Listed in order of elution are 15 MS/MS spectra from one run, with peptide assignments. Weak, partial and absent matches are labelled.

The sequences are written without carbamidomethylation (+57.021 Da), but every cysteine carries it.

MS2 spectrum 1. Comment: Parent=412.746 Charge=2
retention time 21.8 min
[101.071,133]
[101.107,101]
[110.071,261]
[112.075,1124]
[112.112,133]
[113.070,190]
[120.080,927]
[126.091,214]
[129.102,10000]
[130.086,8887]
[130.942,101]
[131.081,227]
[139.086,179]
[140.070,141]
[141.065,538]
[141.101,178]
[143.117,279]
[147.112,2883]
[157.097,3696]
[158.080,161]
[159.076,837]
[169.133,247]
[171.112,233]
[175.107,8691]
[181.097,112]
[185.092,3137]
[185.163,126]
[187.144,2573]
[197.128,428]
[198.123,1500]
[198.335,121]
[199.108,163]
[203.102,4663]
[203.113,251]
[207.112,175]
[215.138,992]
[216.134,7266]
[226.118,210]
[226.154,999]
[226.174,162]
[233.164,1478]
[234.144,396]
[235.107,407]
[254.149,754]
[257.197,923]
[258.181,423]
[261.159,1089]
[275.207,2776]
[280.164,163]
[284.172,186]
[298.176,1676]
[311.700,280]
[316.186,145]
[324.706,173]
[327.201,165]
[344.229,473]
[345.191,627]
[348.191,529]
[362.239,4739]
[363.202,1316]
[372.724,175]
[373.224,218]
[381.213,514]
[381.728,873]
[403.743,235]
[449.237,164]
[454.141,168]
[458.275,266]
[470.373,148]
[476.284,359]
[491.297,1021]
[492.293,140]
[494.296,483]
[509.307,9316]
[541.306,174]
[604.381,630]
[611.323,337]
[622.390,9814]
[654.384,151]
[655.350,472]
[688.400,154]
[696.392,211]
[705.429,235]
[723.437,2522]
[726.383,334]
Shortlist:
1. TTLFSKK (95%)
Mods: none; Organism: Flavobacterium johnsoniae
Annotation: 101.107: Imm-K; 120.080: Imm-F; 129.102: y(1)-H2O; 130.086: y(1)-NH3; 147.112: y(1); 175.107: a(2); 185.092: b(2)-H2O; 187.144: internal TL-CO; 197.128: internal TL-H2O; 198.123: internal SK-H2O; 203.102: b(2); 207.112: internal FS-CO; 215.138: internal TL; 216.134: internal SK; 233.164: internal LF-CO; 235.107: internal FS; 257.197: y(2)-H2O; 258.181: y(2)-NH3; 261.159: internal LF; 275.207: y(2); 298.176: b(3)-H2O; 311.700: y(5)++; 316.186: b(3); 344.229: y(3)-H2O; 345.191: internal FSK-H2O; 348.191: internal LFS; 362.239: y(3); 363.202: internal FSK; 403.743: precursor-H2O++; 449.237: internal TLFS; 476.284: internal LFSK; 491.297: y(4)-H2O; 509.307: y(4); 604.381: y(5)-H2O; 622.390: y(5); 705.429: y(6)-H2O; 723.437: y(6)

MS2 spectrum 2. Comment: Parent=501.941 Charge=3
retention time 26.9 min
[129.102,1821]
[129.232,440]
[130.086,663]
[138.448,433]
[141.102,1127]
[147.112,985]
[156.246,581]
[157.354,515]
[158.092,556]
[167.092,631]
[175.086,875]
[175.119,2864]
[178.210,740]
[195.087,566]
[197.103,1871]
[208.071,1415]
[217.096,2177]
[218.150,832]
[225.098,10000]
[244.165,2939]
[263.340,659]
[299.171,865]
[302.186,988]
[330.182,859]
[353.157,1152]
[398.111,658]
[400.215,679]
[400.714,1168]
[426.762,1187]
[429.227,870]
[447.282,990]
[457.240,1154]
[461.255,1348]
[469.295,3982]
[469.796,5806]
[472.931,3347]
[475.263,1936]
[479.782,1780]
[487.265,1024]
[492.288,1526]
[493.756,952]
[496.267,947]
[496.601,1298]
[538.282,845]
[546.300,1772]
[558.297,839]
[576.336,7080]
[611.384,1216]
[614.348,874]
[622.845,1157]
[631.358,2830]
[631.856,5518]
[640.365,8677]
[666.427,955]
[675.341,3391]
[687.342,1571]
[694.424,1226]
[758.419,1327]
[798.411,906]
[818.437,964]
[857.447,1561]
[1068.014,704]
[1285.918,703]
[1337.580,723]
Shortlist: unassigned

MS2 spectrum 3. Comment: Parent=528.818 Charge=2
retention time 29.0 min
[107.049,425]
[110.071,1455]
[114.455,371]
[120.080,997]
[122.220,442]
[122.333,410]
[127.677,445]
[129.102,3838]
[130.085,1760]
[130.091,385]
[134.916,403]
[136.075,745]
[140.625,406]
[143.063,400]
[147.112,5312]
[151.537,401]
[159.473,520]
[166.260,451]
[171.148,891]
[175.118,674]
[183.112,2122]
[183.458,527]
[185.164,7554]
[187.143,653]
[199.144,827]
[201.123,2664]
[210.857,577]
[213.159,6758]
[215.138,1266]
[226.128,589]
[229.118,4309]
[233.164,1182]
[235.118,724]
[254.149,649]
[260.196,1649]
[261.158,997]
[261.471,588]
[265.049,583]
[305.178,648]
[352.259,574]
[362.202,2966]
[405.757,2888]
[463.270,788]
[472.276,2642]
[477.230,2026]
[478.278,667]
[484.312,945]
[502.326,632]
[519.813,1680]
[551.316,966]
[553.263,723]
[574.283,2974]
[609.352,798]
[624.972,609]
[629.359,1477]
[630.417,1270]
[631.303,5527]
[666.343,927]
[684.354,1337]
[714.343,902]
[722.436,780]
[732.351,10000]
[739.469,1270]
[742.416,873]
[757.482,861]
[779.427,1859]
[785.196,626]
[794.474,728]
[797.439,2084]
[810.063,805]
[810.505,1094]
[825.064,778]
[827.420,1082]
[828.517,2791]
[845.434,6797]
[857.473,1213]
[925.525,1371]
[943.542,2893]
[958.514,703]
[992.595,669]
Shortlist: unidentified

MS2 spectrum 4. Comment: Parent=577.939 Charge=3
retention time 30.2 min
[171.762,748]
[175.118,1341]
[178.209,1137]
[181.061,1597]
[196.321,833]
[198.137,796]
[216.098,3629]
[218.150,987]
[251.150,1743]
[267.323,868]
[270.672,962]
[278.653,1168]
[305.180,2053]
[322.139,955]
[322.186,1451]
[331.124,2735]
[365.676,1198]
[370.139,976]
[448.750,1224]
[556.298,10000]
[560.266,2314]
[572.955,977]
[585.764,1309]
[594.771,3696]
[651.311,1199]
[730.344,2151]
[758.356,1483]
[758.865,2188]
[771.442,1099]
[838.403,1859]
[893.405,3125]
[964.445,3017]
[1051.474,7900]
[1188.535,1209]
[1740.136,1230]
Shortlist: unidentified

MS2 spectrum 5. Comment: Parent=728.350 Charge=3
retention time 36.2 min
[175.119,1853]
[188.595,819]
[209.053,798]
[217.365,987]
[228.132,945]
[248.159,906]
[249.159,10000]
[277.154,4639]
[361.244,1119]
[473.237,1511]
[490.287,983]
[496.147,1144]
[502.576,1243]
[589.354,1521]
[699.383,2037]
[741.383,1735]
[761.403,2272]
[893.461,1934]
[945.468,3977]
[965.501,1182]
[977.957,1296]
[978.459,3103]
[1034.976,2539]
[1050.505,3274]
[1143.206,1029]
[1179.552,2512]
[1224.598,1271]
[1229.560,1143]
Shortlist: unidentified

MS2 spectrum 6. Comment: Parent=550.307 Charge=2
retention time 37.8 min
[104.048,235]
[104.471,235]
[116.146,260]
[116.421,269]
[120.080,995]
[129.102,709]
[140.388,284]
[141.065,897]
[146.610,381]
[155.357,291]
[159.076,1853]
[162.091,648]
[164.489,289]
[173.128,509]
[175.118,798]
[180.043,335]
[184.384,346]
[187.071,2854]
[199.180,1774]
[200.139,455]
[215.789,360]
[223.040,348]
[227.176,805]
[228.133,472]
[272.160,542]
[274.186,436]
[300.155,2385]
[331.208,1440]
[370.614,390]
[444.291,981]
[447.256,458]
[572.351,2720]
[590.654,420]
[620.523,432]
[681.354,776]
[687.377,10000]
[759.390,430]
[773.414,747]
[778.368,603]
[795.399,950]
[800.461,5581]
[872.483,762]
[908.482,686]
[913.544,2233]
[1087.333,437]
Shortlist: none found

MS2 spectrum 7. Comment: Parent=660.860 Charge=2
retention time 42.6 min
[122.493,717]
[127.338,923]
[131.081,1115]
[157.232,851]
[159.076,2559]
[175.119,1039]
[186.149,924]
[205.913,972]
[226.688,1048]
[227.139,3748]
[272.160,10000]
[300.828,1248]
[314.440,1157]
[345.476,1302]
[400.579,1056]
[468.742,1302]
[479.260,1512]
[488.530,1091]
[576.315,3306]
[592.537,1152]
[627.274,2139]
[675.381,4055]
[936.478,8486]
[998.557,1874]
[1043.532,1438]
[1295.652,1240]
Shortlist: none found

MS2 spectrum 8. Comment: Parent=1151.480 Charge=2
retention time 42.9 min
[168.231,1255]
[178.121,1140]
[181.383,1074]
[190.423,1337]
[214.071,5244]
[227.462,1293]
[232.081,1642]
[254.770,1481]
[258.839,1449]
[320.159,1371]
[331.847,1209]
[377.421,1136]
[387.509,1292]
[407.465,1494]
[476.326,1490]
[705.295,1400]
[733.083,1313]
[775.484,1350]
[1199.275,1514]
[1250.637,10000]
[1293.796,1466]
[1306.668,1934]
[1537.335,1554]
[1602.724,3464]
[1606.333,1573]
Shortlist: no reliable match

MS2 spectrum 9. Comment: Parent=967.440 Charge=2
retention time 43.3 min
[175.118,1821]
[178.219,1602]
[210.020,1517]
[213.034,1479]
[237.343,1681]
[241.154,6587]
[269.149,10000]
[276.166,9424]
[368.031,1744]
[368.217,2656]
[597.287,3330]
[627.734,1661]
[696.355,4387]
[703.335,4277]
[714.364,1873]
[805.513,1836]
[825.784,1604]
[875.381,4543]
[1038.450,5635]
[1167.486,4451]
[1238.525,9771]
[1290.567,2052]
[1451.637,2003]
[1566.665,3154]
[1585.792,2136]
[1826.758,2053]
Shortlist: none found

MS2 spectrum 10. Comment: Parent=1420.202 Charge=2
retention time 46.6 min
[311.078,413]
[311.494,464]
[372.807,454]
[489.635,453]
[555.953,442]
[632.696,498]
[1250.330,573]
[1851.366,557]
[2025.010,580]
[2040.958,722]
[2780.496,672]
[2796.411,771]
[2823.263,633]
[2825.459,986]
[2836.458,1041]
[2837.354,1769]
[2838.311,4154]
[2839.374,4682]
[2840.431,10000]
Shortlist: unidentified

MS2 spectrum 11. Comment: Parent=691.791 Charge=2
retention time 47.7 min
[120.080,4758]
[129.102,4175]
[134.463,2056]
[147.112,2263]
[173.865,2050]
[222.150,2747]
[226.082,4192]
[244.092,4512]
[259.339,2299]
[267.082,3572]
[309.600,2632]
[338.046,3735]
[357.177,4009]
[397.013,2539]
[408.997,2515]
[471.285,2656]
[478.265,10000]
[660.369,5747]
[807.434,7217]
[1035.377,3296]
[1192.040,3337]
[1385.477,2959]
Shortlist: unknown

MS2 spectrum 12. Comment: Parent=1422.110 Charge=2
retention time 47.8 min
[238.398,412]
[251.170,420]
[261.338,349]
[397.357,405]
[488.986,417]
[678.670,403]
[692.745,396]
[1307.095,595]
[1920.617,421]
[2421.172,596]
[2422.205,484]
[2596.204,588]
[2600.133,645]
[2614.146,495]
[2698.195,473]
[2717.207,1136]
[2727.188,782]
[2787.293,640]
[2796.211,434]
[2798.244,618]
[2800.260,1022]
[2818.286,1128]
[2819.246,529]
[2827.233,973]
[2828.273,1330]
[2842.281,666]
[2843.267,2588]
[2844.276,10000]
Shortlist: none found

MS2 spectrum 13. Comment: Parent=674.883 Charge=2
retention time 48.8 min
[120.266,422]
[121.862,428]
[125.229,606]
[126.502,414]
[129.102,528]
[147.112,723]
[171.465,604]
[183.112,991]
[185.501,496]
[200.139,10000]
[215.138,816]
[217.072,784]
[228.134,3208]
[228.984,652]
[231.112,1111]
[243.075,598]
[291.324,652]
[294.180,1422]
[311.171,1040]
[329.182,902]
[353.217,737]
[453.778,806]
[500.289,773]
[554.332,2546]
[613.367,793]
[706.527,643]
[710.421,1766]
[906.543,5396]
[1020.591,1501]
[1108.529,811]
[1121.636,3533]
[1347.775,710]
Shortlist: no confident match

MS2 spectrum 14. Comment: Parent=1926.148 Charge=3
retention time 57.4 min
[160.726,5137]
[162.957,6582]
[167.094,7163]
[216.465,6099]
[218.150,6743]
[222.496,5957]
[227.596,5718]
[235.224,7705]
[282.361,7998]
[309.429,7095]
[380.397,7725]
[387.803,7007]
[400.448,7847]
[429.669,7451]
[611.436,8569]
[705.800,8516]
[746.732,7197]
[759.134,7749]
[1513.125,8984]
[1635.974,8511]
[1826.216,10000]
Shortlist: no confident match

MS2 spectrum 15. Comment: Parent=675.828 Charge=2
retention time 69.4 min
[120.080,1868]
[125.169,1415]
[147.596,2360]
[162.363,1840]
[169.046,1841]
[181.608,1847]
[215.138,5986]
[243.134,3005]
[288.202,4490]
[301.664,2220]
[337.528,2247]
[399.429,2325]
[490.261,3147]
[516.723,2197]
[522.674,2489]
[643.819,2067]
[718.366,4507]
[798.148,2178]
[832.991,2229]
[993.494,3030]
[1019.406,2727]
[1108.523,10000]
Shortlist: no reliable match

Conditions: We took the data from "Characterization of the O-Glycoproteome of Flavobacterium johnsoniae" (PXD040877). Derived from Flavobacterium johnsoniae UW101. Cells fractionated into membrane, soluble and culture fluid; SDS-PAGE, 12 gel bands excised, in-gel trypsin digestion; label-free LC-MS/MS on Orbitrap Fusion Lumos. Digestion was done with trypsin. Data were collected on Orbitrap Fusion Lumos.